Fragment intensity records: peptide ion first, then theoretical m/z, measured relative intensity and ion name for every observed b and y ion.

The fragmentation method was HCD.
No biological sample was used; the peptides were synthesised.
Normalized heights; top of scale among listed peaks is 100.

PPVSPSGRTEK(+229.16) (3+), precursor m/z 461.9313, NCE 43
195.113(4) b2
376.276(14) y1
410.248(3) y5++
453.764(6) y6++
502.290(41) y7++
505.318(10) y2
545.806(100) y8++
595.341(51) y9++
606.366(15) y3
643.867(51) y10++
1003.573(5) y7
1090.605(4) y8

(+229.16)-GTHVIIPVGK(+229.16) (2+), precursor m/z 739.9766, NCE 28
287.192(2) b1
376.276(6) y1
388.239(11) b2
433.297(15) y2
525.298(21) b3
532.366(3) y3
546.361(3) y8++
624.367(38) b4
629.418(100) y4
737.451(43) b5
742.502(29) y5
850.535(53) b6
855.586(26) y6
954.655(9) y7
1046.656(4) b8
1091.714(4) y8

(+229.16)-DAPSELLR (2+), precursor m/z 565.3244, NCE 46
175.119(100) y1
288.203(9) y2
345.197(78) b1
401.287(23) y3
416.234(67) b2
513.287(10) b3
530.330(4) y4
600.319(37) b4
617.362(5) y5
714.414(17) y6
729.362(85) b5
785.452(71) y7
842.446(11) b6